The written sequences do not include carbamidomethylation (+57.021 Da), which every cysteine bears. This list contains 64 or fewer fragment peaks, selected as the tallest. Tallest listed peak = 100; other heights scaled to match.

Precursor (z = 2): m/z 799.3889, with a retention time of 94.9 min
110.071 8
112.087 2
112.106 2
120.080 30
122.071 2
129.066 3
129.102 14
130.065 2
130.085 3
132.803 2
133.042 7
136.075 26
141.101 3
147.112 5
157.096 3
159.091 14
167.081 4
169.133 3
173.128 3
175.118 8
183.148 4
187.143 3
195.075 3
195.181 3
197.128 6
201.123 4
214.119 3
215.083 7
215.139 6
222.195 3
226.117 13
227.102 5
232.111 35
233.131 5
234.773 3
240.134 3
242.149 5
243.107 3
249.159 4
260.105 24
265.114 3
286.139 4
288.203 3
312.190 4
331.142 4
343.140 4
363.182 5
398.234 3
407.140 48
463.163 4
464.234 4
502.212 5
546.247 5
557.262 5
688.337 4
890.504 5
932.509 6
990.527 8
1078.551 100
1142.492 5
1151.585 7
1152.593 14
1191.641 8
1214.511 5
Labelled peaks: 175.118 y(1) +R, 288.203 y(2) +I, 1078.551 y(10), 1191.641 y(11) +I, 260.105 b(2) +CV, 407.140 b(3) +M(ox), 343.140 b(3)-CH4SO, 502.212 b(4)-H2O, 133.042 a(1), 232.111 a(2), 173.128 int(SI-CO), 201.123 int(SI), 286.139 int(GEV), 112.087 imm(R-NH3), 120.080 imm(F)
Sequence: CVM(ox)IPSSGEVFSIR (prob. 0.90)
Elemental formula: C68H112N18O22S2; Precursor mass error: -0.5 ppm; Backbone bonds with an ion: 5 of 13; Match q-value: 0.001; Species: Mytilus edulis; Precursor neutral mass: 1596.763 Da

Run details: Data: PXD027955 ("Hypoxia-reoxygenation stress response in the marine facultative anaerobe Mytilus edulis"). Source organism: Mytilus edulis. Recorded for this sample: material: digestive gland mitochondria; extract: phosphoprotein enrichment; treatment: normoxic control. The peptides come from proteins digested with trypsin. The mass spectrometer used for acquisition was Q Exactive.